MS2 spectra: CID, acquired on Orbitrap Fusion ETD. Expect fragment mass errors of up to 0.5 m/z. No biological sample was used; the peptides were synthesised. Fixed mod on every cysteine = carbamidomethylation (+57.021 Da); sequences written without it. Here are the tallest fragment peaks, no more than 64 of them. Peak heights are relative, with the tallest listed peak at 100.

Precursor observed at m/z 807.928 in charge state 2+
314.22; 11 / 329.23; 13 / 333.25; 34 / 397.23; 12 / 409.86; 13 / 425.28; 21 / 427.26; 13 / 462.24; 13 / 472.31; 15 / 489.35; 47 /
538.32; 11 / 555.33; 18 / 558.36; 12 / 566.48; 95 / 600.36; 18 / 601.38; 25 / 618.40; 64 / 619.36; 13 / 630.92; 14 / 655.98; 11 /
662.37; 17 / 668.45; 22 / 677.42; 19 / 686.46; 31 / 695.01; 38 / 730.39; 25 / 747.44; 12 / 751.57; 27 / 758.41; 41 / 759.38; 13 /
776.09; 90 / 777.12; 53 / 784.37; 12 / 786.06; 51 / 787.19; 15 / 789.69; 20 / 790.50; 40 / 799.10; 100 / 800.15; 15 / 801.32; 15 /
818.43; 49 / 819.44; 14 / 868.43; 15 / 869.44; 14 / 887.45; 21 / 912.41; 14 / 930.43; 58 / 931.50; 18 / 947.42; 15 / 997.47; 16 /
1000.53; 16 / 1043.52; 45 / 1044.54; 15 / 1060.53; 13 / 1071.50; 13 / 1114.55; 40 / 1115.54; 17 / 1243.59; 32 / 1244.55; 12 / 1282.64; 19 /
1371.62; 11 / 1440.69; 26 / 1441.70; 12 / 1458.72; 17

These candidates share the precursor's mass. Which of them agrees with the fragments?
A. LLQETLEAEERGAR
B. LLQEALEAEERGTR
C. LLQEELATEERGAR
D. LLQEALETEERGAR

B

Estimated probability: 99%
Fragment matches:
333.25	y3
409.86	y7++
472.31	y4-NH3
489.35	y4
538.32	b5-NH3
555.33	b5
566.48	y10++
600.36	y5-H2O
601.38	y5-NH3
618.40	y5
619.36	y5 iso1
630.92	y11++
668.45	b6
695.01	y12++
730.39	y6-NH3
747.44	y6
751.57	y13++
799.10	prec-H2O++
818.43	y7
819.44	y7 iso1
868.43	b8
930.43	y8-NH3
931.50	y8-NH3 iso1
947.42	y8
997.47	b9
1043.52	y9-NH3
1044.54	y9-NH3 iso1
1060.53	y9
1282.64	b11
1440.69	b13
1441.70	b13 iso1